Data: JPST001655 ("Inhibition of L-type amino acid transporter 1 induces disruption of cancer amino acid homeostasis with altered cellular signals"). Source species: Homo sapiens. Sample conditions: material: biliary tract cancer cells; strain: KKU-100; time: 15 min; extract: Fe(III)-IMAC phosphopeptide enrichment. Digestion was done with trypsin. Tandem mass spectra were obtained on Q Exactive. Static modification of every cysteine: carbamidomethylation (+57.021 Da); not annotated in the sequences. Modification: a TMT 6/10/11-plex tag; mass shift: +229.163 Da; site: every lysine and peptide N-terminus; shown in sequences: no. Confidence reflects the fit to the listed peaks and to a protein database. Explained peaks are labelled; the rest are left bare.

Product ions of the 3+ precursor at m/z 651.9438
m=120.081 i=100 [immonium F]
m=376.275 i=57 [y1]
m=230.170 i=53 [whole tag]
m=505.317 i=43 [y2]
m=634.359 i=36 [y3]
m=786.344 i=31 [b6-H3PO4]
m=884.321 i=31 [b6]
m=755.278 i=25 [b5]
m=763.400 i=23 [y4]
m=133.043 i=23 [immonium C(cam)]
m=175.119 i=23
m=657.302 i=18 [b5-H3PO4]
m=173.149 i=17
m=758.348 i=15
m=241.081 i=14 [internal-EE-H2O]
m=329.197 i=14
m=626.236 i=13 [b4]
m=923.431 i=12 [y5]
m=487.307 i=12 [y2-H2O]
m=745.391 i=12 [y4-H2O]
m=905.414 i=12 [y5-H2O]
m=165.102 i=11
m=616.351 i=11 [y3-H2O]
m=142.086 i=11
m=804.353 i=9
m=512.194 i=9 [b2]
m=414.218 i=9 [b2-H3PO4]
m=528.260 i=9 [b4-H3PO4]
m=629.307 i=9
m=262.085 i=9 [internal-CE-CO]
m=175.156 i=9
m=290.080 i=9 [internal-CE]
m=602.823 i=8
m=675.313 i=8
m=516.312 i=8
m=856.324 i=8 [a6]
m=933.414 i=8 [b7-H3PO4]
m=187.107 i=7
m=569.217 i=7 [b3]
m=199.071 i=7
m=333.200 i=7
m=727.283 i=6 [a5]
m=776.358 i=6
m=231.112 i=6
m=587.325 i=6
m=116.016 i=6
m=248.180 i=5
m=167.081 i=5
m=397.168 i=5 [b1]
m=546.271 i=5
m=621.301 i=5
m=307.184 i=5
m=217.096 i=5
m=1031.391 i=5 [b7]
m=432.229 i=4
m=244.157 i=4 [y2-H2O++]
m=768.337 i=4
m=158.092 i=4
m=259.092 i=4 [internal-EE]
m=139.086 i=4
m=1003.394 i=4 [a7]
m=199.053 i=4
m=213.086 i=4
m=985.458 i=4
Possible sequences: {"S[Phospho]DGGEEFCEEEK": "near certain"}
Monoisotopic mass: 1952.8116 Da; Precursor error: -1.1 ppm; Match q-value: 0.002; Specificity: one end was not made by the enzyme; Order taken from the database: none